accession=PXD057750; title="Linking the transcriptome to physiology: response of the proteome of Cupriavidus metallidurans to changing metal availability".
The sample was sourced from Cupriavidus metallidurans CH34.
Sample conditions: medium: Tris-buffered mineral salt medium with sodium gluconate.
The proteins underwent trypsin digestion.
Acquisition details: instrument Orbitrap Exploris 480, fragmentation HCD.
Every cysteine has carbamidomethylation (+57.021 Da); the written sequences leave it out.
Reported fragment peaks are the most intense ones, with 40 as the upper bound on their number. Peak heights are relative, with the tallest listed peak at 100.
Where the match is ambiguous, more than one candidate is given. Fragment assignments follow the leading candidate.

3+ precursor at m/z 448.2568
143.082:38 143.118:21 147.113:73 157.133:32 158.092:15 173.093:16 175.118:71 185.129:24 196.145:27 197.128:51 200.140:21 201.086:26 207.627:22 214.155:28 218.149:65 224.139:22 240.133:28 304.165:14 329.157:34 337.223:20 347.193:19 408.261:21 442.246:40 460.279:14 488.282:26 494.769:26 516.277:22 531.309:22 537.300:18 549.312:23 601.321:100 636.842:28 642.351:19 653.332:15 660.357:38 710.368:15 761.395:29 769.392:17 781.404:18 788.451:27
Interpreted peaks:
- 147.113: y1
- 218.149: y2
- 347.193: y3
- 460.279: y4
- 531.309: y5
- 660.357: y6
- 788.451: y7
- 494.769: y9^2
- 442.246: b8^2
- 200.140: y2-18
- 642.351: y6-18
- 224.139: b2-18
- 337.223: b3-18
- 408.261: b4-18
- 537.300: b5-18
- 214.155: a2
Potential peptides:
* QLLAEKEALEAK (0.99)
Chemical formula: C59H103N15O20 | Calculated mass: 1341.7504 Da | Intensity explained: 40% | Backbone bonds with an ion: 8 of 11 | Precursor neutral mass: 1341.749 Da